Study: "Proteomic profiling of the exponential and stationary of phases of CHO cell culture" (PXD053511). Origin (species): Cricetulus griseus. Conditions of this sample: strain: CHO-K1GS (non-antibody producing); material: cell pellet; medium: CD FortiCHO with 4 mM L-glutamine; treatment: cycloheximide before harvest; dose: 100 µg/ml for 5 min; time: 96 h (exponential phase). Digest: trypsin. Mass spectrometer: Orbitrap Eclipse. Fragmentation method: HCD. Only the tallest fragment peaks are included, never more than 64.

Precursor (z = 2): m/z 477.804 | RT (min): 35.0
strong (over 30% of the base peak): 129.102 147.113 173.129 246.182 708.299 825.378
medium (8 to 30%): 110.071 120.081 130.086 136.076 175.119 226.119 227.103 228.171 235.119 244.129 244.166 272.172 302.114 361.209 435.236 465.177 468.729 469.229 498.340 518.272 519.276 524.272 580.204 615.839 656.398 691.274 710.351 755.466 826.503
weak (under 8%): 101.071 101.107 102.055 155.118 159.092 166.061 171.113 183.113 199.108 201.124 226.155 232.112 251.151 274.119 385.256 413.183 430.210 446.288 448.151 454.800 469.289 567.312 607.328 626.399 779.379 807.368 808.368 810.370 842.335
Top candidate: KAVAIS[Formyl]LPK - 85%
Chemical formula: C44H79N11O12 | Bonds covered: 5 of 8 | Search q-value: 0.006 | Residues whose order the peaks leave open: A4-L7
Marked peaks:
101.107 a1
129.102 y1-H2O
130.086 y1-NH3
147.113 y1
183.113 b2-NH3
226.155 y2-H2O
244.166 y2
469.289 p-NH3++
656.398 y6
755.466 y7
826.503 y8